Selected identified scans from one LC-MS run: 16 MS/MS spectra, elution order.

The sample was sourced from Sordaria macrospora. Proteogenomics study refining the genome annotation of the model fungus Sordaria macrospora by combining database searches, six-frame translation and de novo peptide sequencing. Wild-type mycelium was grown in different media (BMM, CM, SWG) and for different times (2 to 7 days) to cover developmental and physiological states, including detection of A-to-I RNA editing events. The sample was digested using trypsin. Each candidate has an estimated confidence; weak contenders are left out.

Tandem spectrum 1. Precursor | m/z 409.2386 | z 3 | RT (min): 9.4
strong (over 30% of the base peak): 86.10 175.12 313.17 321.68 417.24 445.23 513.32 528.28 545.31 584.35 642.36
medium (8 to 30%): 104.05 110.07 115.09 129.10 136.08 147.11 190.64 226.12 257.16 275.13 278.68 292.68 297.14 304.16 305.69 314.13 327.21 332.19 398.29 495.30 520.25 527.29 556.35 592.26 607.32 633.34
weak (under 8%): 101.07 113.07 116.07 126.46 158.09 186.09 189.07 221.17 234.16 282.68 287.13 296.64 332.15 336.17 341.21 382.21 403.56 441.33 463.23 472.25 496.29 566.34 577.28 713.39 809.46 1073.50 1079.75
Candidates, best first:
* RKLDAPQIER (secure)
Formula: C52H92N18O16
Calculated mass: 1224.6939 Da
Intensity explained: 66%
Taxon: Sordaria macrospora
Observed mass: 1224.694 Da
Assigned peaks: Imm-L/I (86.10), Imm-Q (101.07), y1-NH3 (158.09), y1 (175.12), b3-H2O(2+) (190.64), internal PQ (226.12), b4(2+) (257.16), y2-NH3 (287.13), b5(2+) (292.68), y2 (304.16), y5-NH3(2+) (313.17), y5(2+) (321.68), b6(2+) (341.21), b3 (398.29), precursor-NH3(3+) (403.56), y3 (417.24), b4-H2O (495.30), b4-NH3 (496.29), b4 (513.32), y4-H2O (527.29), y4-NH3 (528.28), y4 (545.31), a5 (556.35), b5-H2O (566.34), b5 (584.35), y5 (642.36), y6 (713.39), b7 (809.46)
Probably mixed in: HHGIM(+15.99)IGMGQK (3+, m/z 408.87): y1 (147.11), b2 (275.13), b3 (332.15), y3 (332.19), b4 (445.23), y4 (463.23), y5 (520.25), b5 (592.26), y6 (633.34)

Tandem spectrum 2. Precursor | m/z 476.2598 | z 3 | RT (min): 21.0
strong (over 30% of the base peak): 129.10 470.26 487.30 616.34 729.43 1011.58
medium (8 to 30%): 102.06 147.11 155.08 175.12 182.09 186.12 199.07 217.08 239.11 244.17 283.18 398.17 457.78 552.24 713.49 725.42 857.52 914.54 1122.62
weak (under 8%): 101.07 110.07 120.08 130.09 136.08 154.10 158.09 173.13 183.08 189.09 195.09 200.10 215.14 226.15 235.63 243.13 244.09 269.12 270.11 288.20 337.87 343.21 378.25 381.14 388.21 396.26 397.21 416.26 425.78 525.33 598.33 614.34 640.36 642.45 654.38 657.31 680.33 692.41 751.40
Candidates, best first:
* QASEPGKLEAQLR (secure)
Formula: C60H103N19O21
Calculated mass: 1425.7576 Da
Intensity explained: 71%
Taxon: Sordaria macrospora
Observed mass: 1425.758 Da
Assigned peaks: a1 (101.07), Imm-E (102.06), internal PG (155.08), y1-NH3 (158.09), y1 (175.12), b2-H2O (182.09), b2-NH3 (183.08), internal GK (186.12), internal SE-CO (189.09), internal SE-H2O (199.07), b2 (200.10), internal LE-CO (215.14), internal SE (217.08), internal LE (243.13), b3-H2O (269.12), b3-NH3 (270.11), internal PGK (283.18), y2 (288.20), internal PGKL (396.26), b8-H2O(2+) (397.21), b4-H2O (398.17), y3 (416.26), y8(2+) (457.78), precursor-H2O(3+) (470.26), y4 (487.30), b6-H2O (552.24), y5-H2O (598.33), y11(2+) (614.34), y5 (616.34), b7-H2O (680.33), y6 (729.43), y7 (857.52), y8 (914.54), y9 (1011.58), y10-H2O (1122.62)

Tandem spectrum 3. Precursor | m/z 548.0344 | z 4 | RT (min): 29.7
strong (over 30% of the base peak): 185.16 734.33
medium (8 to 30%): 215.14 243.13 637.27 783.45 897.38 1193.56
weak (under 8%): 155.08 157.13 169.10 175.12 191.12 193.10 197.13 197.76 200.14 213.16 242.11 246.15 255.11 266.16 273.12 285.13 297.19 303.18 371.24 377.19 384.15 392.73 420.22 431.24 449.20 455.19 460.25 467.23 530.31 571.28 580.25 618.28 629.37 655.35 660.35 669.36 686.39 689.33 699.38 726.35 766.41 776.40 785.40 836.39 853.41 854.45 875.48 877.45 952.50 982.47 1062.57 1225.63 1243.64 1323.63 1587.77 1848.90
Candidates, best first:
* VIELFHKEPAKYPGC(+57.02)SGTR (secure)
Formula: C98H153N27O28S
Calculated mass: 2188.1099 Da
Intensity explained: 60%
Taxon: Sordaria macrospora
Observed mass: 2188.108 Da
Assigned peaks: internal PA (169.10), y1 (175.12), a2 (185.16), internal AK (200.14), b2 (213.16), internal IE-CO (215.14), internal IE (243.13), internal HK (266.16), internal FH (285.13), internal PAK (297.19), y4 (420.22), y8(2+) (449.20), internal PAKY (460.25), y5 (580.25), y6 (637.27), y7 (734.33), y8 (897.38), y14 (1587.77)

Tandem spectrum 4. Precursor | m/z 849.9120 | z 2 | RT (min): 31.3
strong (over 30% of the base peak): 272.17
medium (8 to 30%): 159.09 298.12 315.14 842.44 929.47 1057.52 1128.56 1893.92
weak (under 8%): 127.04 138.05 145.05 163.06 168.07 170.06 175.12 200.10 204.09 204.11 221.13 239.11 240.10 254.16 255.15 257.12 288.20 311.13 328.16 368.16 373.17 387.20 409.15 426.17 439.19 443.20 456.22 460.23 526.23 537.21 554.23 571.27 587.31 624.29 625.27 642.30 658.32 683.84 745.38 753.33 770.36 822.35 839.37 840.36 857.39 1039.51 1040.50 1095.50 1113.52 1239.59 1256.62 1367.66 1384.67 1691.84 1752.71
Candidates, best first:
* WQQQAQSPSASIDPR (secure)
Formula: C72H111N23O25
Calculated mass: 1697.8121 Da
Intensity explained: 78%
Taxon: Sordaria macrospora
Observed mass: 1697.809 Da
Assigned peaks: Imm-W (159.09), y1 (175.12), internal QA (200.10), y2-H2O (254.16), y2-NH3 (255.15), internal QQ (257.12), y2 (272.17), b2-NH3 (298.12), b2 (315.14), internal QQA (328.16), y3 (387.20), b3-NH3 (426.17), b3 (443.20), internal QQQA (456.22), b4-NH3 (554.23), internal PSASID (571.27), y5 (587.31), b5-H2O (624.29), b5-NH3 (625.27), b5 (642.30), y13-H2O(2+) (683.84), y7 (745.38), b6-NH3 (753.33), b6 (770.36), b7-H2O (839.37), b7-NH3 (840.36), y8 (842.44), b7 (857.39), y9 (929.47), y10-H2O (1039.51), y10-NH3 (1040.50), y10 (1057.52), y11 (1128.56), y12-NH3 (1239.59), y12 (1256.62), y13-NH3 (1367.66), y13 (1384.67)

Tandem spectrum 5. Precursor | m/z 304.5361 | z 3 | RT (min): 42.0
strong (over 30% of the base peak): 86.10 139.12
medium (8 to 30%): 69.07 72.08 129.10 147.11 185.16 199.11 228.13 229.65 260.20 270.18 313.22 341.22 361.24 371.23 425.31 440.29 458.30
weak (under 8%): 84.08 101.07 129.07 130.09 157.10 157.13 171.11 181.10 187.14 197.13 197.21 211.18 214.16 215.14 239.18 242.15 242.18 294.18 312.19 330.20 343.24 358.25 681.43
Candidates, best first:
* IVGAIPTIK (secure)
Formula: C43H78N10O11
Calculated mass: 910.5852 Da
Intensity explained: 80%
Taxon: Sordaria macrospora
Observed mass: 910.586 Da
Assigned peaks: Imm-V (72.08), Imm-K-NH3 (84.08), Imm-L/I (86.10), internal GA-CO (101.07), internal GA (129.07), y1-H2O (129.10), y1-NH3 (130.09), y1 (147.11), internal VG (157.10), internal PT-CO (171.11), internal PT-H2O (181.10), a2 (185.16), internal TI-CO (187.14), internal TI-H2O (197.13), internal PT (199.11), internal TI (215.14), internal VGA (228.13), y4(2+) (229.65), internal GAI (242.15), a3 (242.18), y2 (260.20), b3 (270.18), internal IPT-H2O (294.18), internal IPT (312.19), a4 (313.22), b4 (341.22), y3-H2O (343.24), y3 (361.24), y4-H2O (440.29), y4 (458.30), y7-H2O (681.43)

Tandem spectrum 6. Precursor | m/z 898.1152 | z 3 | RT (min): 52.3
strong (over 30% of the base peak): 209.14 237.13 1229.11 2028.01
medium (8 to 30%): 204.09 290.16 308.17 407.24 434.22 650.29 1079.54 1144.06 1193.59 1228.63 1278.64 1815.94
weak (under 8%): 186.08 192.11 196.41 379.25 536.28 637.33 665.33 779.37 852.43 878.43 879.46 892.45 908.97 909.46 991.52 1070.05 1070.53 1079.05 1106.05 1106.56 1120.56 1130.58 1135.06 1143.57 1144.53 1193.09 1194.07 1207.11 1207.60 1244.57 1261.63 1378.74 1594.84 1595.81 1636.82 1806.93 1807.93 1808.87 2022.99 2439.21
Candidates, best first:
* HVAVEEPDITAVAVSPGRVDTDMQR (probable)
Formula: C113H186N34O40S
Calculated mass: 2691.3286 Da
Intensity explained: 50%
Taxon: Sordaria macrospora
Observed mass: 2691.324 Da
Assigned peaks: a2 (209.14), b2 (237.13), b3-H2O (290.16), b3 (308.17), a4 (379.25), b4 (407.24), y3 (434.22), b5 (536.28), a6 (637.33), y5 (650.29), b6 (665.33), y24(3+) (852.43), precursor-NH3(3+) (892.45), y20-NH3(2+) (1070.53), y20(2+) (1079.05), y21(2+) (1143.57), y22(2+) (1193.09), y11-NH3 (1244.57), b12 (1261.63), y17 (1815.94), y19 (2028.01), y23-NH3 (2439.21)

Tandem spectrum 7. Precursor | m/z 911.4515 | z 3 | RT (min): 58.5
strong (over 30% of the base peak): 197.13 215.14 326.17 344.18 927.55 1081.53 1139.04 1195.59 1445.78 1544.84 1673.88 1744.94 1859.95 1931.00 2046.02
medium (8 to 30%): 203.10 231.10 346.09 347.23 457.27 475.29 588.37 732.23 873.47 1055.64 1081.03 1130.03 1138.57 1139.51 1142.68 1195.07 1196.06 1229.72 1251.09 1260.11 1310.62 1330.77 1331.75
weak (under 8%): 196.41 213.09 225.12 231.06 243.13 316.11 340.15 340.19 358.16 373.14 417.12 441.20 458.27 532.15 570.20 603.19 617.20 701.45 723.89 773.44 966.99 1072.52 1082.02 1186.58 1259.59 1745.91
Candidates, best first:
* LTELDDDADAEVDTSSKPELIQSLK (secure)
Formula: C115H190N28O48
Calculated mass: 2731.3287 Da
Intensity explained: 73%
Taxon: Sordaria macrospora
Observed mass: 2731.333 Da
Assigned peaks: b2-H2O (197.13), internal TE-CO (203.10), internal TE-H2O (213.09), b2 (215.14), internal EL-H2O (225.12), internal DD (231.06), internal TE (231.10), internal EL (243.13), internal DAE (316.11), b3-H2O (326.17), internal ELD-H2O (340.15), internal PEL (340.19), b3 (344.18), internal DDD (346.09), y3 (347.23), internal ELD (358.16), internal DADA (373.14), internal DDDA (417.12), b4 (457.27), y4-NH3 (458.27), y4 (475.29), y5 (588.37), y6 (701.45), y8 (927.55), y9 (1055.64), y20-NH3(2+) (1072.52), y20(2+) (1081.03), y21-NH3(2+) (1130.03), y10 (1142.68), y22-NH3(2+) (1186.58), y22(2+) (1195.07), y11 (1229.72), y23-NH3(2+) (1251.09), y23(2+) (1259.59), y12 (1330.77), y13 (1445.78), y14 (1544.84), y15 (1673.88), y16 (1744.94), y17 (1859.95), y18 (1931.00), y19 (2046.02)

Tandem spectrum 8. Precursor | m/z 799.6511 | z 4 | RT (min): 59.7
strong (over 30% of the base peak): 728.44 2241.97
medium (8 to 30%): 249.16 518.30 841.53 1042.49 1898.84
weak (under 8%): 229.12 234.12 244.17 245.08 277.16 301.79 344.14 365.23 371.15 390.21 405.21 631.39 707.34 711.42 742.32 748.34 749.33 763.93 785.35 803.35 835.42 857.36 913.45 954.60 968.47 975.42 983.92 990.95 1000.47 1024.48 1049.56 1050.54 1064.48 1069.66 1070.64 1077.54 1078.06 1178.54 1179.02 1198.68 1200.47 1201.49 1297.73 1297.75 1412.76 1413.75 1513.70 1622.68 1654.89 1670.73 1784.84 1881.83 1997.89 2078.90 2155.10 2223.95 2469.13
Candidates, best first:
* YIQENHKEPGTDEELDVEDLLPIKTNR (secure)
Formula: C138H219N37O50
Calculated mass: 3194.5732 Da
Intensity explained: 82%
Taxon: Sordaria macrospora
Observed mass: 3194.575 Da
Assigned peaks: internal LD (229.12), internal DE (245.08), a2 (249.16), b2 (277.16), internal DVE (344.14), internal PGTD (371.15), y3 (390.21), b3 (405.21), y4 (518.30), y5 (631.39), y6-NH3 (711.42), y6 (728.44), b6 (785.35), y7 (841.53), b7 (913.45), y8 (954.60), b17-NH3(2+) (990.95), b8-H2O (1024.48), b8 (1042.49), y19(2+) (1077.54), b10-H2O (1178.54), y10 (1198.68), y11 (1297.75), y12 (1412.76), y14 (1654.89), b14 (1670.73), b16-NH3 (1881.83), b16 (1898.84), b17 (1997.89), b19-H2O (2223.95), b19 (2241.97)

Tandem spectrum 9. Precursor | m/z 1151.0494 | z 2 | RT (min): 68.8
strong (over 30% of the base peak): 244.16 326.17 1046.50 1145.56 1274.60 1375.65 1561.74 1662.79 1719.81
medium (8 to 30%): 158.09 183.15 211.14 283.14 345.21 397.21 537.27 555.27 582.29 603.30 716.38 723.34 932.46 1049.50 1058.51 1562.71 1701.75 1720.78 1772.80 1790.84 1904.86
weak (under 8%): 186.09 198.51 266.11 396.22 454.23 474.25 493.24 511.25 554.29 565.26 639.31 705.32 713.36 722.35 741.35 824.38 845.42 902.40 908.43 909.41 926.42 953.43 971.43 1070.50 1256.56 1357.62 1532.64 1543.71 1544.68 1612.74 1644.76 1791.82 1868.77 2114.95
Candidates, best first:
* NAPLDAGTWTEVNSELEETPK (secure)
Formula: C99H153N25O38
Calculated mass: 2300.0808 Da
Intensity explained: 82%
Taxon: Sordaria macrospora
Observed mass: 2300.084 Da
Assigned peaks: internal PL-CO (183.15), b2 (186.09), internal PL (211.14), y2 (244.16), b3-NH3 (266.11), b3 (283.14), internal PLD (326.17), y3 (345.21), b4 (396.22), internal APLD (397.21), internal PLDAG (454.23), y4 (474.25), b5-H2O (493.24), b5 (511.25), a6 (554.29), internal PLDAGT (555.27), b6-NH3 (565.26), b6 (582.29), y5 (603.30), b7 (639.31), y6 (716.38), b8-NH3 (723.34), y7 (845.42), b9-H2O (908.43), b9-NH3 (909.41), b9 (926.42), y8 (932.46), y17(2+) (953.43), y9 (1046.50), y19-H2O(2+) (1049.50), y19(2+) (1058.51), y10 (1145.56), y11 (1274.60), y12 (1375.65), y13-H2O (1543.71), y13 (1561.74), y14-H2O (1644.76), y14 (1662.79), y15 (1719.81), y16 (1790.84)

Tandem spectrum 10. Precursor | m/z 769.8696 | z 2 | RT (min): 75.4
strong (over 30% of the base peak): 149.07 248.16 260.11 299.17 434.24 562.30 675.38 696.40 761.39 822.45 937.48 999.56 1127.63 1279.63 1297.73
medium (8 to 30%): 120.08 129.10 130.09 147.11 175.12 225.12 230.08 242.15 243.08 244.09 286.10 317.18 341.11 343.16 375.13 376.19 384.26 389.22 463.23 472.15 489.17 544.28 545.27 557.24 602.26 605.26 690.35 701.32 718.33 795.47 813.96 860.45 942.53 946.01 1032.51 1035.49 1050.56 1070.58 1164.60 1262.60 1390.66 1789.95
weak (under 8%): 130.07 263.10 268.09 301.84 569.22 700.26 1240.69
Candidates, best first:
* MQDNLDFLQWTK (secure)
Formula: C69H103N17O21S
Calculated mass: 1537.7235 Da
Intensity explained: 56%
Taxon: Sordaria macrospora
Observed mass: 1537.725 Da
Assigned peaks: Imm-F (120.08), y1-H2O (129.10), y1-NH3 (130.09), y1 (147.11), internal DN (230.08), internal LQ (242.15), b2-NH3 (243.08), internal QD (244.09), y2 (248.16), b2 (260.11), internal DF (263.10), internal DNL (343.16), b3 (375.13), internal LDF (376.19), internal FLQ (389.22), y3 (434.24), b4-NH3 (472.15), b4 (489.17), y4-H2O (544.28), y4-NH3 (545.27), y4 (562.30), b5 (602.26), y5 (675.38), b6-NH3 (700.26), y6 (822.45), y7 (937.48), y8 (1050.56), y9 (1164.60), y10-NH3 (1262.60), y10 (1279.63), y11-NH3 (1390.66)
Probably mixed in: DTSLTYPLRDLATVAQVSGSGR (3+, m/z 769.74): y1 (175.12), y5 (463.23), y8 (761.39), y9 (860.45), y17 (1789.95)

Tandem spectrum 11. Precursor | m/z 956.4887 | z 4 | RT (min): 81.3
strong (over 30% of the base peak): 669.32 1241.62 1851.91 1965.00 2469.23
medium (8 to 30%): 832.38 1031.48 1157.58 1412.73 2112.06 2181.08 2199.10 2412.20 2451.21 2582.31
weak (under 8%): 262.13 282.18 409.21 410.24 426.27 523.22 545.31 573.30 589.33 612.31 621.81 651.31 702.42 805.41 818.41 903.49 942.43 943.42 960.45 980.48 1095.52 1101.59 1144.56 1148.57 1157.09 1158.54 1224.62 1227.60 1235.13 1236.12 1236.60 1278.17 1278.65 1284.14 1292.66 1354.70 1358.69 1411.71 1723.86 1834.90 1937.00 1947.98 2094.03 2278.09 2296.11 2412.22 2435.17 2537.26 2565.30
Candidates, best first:
* KPTVYLSNPTWANHNQIFSNVGLPIAQYPYFDK (secure)
Formula: C180H260N44O49
Calculated mass: 3821.9206 Da
Intensity explained: 89%
Taxon: Sordaria macrospora
Observed mass: 3821.926 Da
Assigned peaks: internal PIA (282.18), y3 (409.21), internal PIAQ (410.24), b4 (426.27), internal PYFD (523.22), internal PIAQY (573.30), b5 (589.33), y10-H2O(2+) (612.31), y5-H2O (651.31), y5 (669.32), b6 (702.42), b14(2+) (805.41), y6 (832.38), b8 (903.49), y7-H2O (942.43), y7-NH3 (943.42), y7 (960.45), y8 (1031.48), b10 (1101.59), y9 (1144.56), b20-NH3(2+) (1148.57), b20(2+) (1157.09), b22(2+) (1235.13), y10 (1241.62), y11 (1354.70), b12 (1358.69), y12 (1411.71), y12 M+1 (1412.73), b15 (1723.86), b16-NH3 (1834.90), b16 (1851.91), a17 (1937.00), b17-NH3 (1947.98), b17 (1965.00), b18-H2O (2094.03), b18 (2112.06), b19-H2O (2181.08), b19 (2199.10), b20-NH3 (2296.11), b21 (2412.22), b22-H2O (2451.21), b22 (2469.23), b23-NH3 (2565.30), b23 (2582.31)

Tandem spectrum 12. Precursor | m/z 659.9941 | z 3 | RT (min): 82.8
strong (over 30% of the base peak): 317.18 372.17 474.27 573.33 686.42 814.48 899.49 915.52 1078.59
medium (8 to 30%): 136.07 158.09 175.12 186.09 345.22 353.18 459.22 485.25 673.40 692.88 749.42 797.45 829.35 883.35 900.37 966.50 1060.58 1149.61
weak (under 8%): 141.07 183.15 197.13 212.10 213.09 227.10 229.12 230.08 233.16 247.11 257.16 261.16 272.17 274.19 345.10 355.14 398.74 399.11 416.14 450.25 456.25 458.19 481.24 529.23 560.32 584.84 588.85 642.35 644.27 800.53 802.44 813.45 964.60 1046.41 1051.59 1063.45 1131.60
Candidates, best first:
* NAWLDNDAYTQLVEAVR (secure)
Formula: C87H132N24O29
Calculated mass: 1976.9592 Da
Intensity explained: 64%
Taxon: Sordaria macrospora
Observed mass: 1976.960 Da
Assigned peaks: a2 (158.09), y1 (175.12), b2 (186.09), internal LD (229.12), internal DN (230.08), y2-NH3 (257.16), y2 (274.19), internal DND (345.10), y3 (345.22), b3-NH3 (355.14), b3 (372.17), y7-H2O(2+) (398.74), internal DNDA (416.14), y4-H2O (456.25), internal LDND (458.19), y4 (474.27), b4 (485.25), y5 (573.33), y6 (686.42), y7-NH3 (797.45), y7 (814.48), b7 (829.35), b8-NH3 (883.35), y8 (915.52), b9-NH3 (1046.41), y9-H2O (1060.58), b9 (1063.45), y9 (1078.59)

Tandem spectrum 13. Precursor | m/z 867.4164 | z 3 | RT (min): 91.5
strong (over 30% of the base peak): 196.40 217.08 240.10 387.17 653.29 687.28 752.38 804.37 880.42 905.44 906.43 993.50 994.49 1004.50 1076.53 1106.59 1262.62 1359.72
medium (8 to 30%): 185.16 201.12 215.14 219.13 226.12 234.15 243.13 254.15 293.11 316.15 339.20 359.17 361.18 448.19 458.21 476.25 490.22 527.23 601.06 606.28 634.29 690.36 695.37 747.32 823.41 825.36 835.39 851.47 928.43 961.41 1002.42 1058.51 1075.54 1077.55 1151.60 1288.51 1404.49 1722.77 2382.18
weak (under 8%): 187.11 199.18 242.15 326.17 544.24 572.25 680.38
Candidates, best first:
* (-17.03)-QQFANDLNSPQLWAVTDNVNQSK (secure)
Formula: C113H170N32O39
Calculated mass: 2599.2303 Da
Intensity explained: 32%
Taxon: Sordaria macrospora
Observed mass: 2599.227 Da
Assigned peaks: y2 (234.15), b2 (240.10), internal VTD (316.15), a3 (359.17), b3 (387.17), internal FAND (448.19), b4 (458.21), y4 (476.25), b5 (572.25), b6 (687.28), y7 (804.37), y8 (905.44), y9 (1004.50), y10-NH3 (1058.51), y10 (1075.54)

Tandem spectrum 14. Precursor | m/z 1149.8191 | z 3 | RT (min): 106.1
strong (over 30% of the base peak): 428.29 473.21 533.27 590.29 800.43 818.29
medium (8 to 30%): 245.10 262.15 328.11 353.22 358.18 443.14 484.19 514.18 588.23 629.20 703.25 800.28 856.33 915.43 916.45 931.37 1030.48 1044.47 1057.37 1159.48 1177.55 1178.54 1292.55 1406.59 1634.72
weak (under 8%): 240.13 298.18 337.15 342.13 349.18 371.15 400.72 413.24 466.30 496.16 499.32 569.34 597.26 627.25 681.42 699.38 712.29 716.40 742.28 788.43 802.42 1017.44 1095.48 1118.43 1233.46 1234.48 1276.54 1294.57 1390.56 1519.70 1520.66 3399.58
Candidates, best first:
* QQPM(+15.99)LDDDDLIDPDDADLNDFDDPLGPSSSR (probable)
Formula: C142H215N37O61S
Calculated mass: 3446.4580 Da
Intensity explained: 62%
Taxon: Sordaria macrospora
Observed mass: 3446.435 Da
Assigned peaks: internal PM(+15.99) (245.10), y2 (262.15), internal DPD (328.11), b3-NH3 (337.15), y3 (349.18), internal PM(+15.99)L (358.18), y8(2+) (400.72), internal DPDD (443.14), internal PM(+15.99)LD (473.21), b4-NH3 (484.19), internal PDDAD (514.18), y5 (533.27), internal PM(+15.99)LDD (588.23), y6 (590.29), b5-NH3 (597.26), b6-NH3 (712.29), y8 (800.43), y10 (1030.48), b9-NH3 (1057.37), y11 (1177.55), y22-H2O(2+) (1178.54), y12 (1292.55), y13 (1406.59), y14 (1519.70), y15 (1634.72)

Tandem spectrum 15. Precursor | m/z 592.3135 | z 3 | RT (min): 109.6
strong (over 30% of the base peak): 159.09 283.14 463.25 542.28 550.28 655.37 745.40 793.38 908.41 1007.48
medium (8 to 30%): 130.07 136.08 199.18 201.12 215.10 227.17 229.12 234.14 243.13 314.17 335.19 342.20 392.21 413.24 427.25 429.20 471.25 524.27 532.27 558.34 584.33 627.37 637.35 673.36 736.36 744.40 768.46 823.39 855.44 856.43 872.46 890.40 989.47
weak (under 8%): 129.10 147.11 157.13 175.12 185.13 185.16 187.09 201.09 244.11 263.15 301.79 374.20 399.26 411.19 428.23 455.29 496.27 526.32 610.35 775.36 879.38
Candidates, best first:
* LDILEAIVDGWSAGTSK (secure)
Formula: C79H127N19O27
Calculated mass: 1773.9149 Da
Intensity explained: 65%
Taxon: Sordaria macrospora
Observed mass: 1773.919 Da
Assigned peaks: y1-H2O (129.10), y1 (147.11), internal AI-CO (157.13), internal AI (185.13), internal IL-CO (199.18), internal EA (201.09), a2 (201.12), internal VD (215.10), internal IL (227.17), b2 (229.12), y2 (234.14), internal LE (243.13), internal GW (244.11), internal LEA (314.17), y3 (335.19), b3 (342.20), y4-H2O (374.20), y4 (392.21), internal EAIV (413.24), b4 (455.29), y5 (463.25), internal DILE (471.25), y6-H2O (532.27), y6 (550.28), b5 (584.33), a6 (627.37), b6-H2O (637.35), b6 (655.37), y7 (736.36), b7 (768.46), y8 (793.38), y9-H2O (890.40), y9 (908.41), y10-H2O (989.47), y10 (1007.48)
Probably mixed in: FYQADGNVLR (2+, m/z 591.80): y1 (175.12), y5 (558.34), y6 (673.36), y7 (744.40), y8 (872.46)

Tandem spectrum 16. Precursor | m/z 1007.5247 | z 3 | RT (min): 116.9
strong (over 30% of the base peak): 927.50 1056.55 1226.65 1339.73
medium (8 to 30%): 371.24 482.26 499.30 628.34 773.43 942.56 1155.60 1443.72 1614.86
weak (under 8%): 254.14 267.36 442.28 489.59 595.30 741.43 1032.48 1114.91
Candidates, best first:
* EGVPVPAVYAQNAAAGWIAVEWIEGAPVR (probable)
Formula: C140H210N36O39
Calculated mass: 3019.5556 Da
Intensity explained: 82%
Taxon: Sordaria macrospora
Observed mass: 3019.552 Da
Assigned peaks: y3 (371.24), y4 (442.28), b5 (482.26), y5 (499.30), y6 (628.34), y7 (741.43), y8 (927.50), y9 (1056.55), y10 (1155.60), y11 (1226.65), y12 (1339.73)